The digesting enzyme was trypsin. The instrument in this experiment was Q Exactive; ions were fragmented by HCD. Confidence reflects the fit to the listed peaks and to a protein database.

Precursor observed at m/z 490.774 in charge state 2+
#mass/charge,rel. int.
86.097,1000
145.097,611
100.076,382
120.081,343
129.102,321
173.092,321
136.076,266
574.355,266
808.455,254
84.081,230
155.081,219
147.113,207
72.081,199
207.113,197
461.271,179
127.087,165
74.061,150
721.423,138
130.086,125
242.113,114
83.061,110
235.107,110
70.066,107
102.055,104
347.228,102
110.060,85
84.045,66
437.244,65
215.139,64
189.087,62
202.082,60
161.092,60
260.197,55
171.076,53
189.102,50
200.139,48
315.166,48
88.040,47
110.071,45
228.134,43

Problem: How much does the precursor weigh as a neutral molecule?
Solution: The value is 979.533 Da, the product of (m/z − 1.00728) and 2.

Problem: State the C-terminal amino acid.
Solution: Residue: lysine (K).

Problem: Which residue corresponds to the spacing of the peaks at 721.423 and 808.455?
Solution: With a residue mass of 87.032, serine (S) matches the gap of 87.032.

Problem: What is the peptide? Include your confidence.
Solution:
1. ATSFINSLK [near certain, 99%]

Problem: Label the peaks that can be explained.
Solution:
74.061,immonium T
84.081,immonium K-NH3
86.097,immonium L/I
120.081,immonium F
129.102,y(1)-H2O
130.086,y(1)-NH3
145.097,a(2)
147.113,y(1)
155.081,b(2)-H2O
161.092,TS-CO internal
171.076,TS-H2O internal
173.092,b(2)
189.087,TS internal
200.139,IN-CO internal
202.082,NS internal
207.113,SF-CO internal
228.134,IN internal
235.107,SF internal
242.113,b(3)-H2O
260.197,y(2)
315.166,INS internal
347.228,y(3)
461.271,y(4)
574.355,y(5)
721.423,y(6)
808.455,y(7)

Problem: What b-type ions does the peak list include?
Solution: b2.

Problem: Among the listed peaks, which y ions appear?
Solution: y1, y2, y3, y4, y5, y6 and y7.

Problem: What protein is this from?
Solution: Uncharacterized protein (Cthe_1212, A3DER5, Acetivibrio thermocellus), residues 53 to 61.